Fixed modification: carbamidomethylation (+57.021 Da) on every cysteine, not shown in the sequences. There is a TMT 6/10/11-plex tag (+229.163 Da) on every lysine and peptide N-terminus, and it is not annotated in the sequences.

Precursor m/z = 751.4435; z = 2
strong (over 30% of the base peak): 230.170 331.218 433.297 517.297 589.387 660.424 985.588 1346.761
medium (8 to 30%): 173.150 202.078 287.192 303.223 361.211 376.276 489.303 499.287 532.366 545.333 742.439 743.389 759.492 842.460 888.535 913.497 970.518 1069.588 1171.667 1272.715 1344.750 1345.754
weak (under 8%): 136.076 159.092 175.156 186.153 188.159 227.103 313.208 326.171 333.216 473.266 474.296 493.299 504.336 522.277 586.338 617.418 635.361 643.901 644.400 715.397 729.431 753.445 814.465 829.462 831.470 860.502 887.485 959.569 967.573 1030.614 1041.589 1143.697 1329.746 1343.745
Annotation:
376.276 → y1
433.297 → y2
532.366 → y3
589.387 → y4
660.424 → y5
759.492 → y6
888.535 → y7
985.588 → y8
493.299 → y8 2+
1171.667 → y9
586.338 → y9 2+
331.218 → b1
517.297 → b2
743.389 → b4
842.460 → b5
913.497 → b6
970.518 → b7
1069.588 → b8
967.573 → y8-H2O
499.287 → b2-H2O
303.223 → a1
489.303 → a2
715.397 → a4
814.465 → a5
1041.589 → a8
742.439 → precursor-H2O 2+
227.103 → int. PE
326.171 → int. PEV
159.092 → immonium W
230.170 → tag ion
Best hit: TWPEVAGVGK, 99%
Modifications: only the fixed ones
Formula: C64[13C]8H114N14[15N]2O18
Mass error: +1.2 ppm
Explained intensity: 72%
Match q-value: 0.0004
Measured neutral mass: 1500.872 Da
Peptide ends: one end was not made by the enzyme

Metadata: The sample originates from Chryseobacterium sp. P567. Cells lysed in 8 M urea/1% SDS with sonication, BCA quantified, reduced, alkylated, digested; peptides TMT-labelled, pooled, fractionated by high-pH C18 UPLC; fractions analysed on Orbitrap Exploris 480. Conditions of this sample: strain: WX1; material: cells; time: 24 h; medium: doxycycline degradation medium. Enzymatic digestion was performed using trypsin. For these measurements the instrument was Orbitrap Exploris 480 and fragmentation was done by HCD.